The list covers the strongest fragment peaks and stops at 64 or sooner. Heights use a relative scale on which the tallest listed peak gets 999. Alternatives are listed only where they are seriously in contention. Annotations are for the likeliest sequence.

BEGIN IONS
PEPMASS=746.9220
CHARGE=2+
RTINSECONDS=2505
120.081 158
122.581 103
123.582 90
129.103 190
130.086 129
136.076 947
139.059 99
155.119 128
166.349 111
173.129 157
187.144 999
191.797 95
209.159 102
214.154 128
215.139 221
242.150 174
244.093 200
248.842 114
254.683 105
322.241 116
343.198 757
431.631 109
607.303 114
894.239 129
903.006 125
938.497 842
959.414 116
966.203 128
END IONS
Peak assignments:
- y1-H2O, 129.10
- y1-NH3, 130.09
- a2, 187.14
- int. IQ-CO, 214.15
- b2, 215.14
- int. IQ, 242.15
- b3, 343.20
- y8, 938.50
Peptide matches:
#1 TIQIVPHVTDEIK (0.90)
Molecular formula: C67H113N17O21 | Calculated mass: 1491.8297 Da | Error: -0.2 ppm | Intensity explained: 51% | Bond coverage: 3 of 12 | From protein: CTP synthase (pyrG, O25116) | Residues: 113-125 | Species: Helicobacter pylori | Measured neutral mass: 1491.829 Da

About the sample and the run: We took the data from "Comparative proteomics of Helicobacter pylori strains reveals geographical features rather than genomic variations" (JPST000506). The peptides come from proteins digested with trypsin.